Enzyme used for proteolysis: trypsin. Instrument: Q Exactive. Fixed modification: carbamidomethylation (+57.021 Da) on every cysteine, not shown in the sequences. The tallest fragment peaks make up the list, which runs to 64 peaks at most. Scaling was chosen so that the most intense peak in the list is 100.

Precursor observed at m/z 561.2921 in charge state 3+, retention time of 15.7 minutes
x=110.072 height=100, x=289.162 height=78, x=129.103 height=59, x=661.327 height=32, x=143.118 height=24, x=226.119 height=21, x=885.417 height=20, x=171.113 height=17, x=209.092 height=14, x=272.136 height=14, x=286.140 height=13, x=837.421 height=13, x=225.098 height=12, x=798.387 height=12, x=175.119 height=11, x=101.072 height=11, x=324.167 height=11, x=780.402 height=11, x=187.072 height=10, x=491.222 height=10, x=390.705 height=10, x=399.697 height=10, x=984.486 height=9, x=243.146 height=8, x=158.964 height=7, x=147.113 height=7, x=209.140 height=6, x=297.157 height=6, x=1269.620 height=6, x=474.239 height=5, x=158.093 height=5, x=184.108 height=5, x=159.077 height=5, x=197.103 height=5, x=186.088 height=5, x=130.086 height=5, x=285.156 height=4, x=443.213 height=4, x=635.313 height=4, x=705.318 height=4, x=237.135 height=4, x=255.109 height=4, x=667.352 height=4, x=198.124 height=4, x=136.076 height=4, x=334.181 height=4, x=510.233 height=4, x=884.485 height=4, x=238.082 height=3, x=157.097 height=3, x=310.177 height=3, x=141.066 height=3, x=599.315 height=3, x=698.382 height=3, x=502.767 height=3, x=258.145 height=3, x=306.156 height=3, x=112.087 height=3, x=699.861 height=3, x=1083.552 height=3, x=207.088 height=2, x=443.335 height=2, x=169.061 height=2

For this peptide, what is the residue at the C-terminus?
The residue is arginine (R).

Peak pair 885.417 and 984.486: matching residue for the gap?
The step is 99.069; valine (V) has residue mass 99.068 and matches it.

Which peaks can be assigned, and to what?
immonium H at 110.072 | immonium R-NH3 at 112.087 | int. AS-H2O at 141.066 | a2 at 143.118 | y1-NH3 at 158.093 | int. AS at 159.077 | int. GE-H2O at 169.061 | b2 at 171.113 | y1 at 175.119 | int. AN at 186.088 | int. GE at 187.072 | int. SH-CO at 197.103 | b4-H2O++ at 198.124 | int. SH-H2O at 207.088 | int. HV-CO at 209.140 | int. SH at 225.098 | int. HV at 237.135 | int. NK at 243.146 | int. VAS at 258.145 | y2-NH3 at 272.136 | b3 at 285.156 | int. GEV at 286.140 | y2 at 289.162 | int. VSH-H2O at 306.156 | int. VSH at 324.167 | y7++ at 399.697 | y8++ at 443.213 | y4 at 491.222 | b10-NH3++ at 502.767 | b6 at 599.315 | y12++ at 635.313 | y6 at 661.327 | b7 at 698.382 | y7 at 798.387 | b9 at 884.485 | y8 at 885.417 | y9 at 984.486 | y10 at 1083.552 | y12 at 1269.620

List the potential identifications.
VANKGEVVSHVASDNR (99%)

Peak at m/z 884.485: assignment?
Peak at m/z 884.485, assigned b9: the first 9 residues (VANKGEVVS), charge 1+.

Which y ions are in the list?
y1, y2, y4, y6, y7, y8, y9, y10 and y12.

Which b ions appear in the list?
b2, b3, b6, b7 and b9.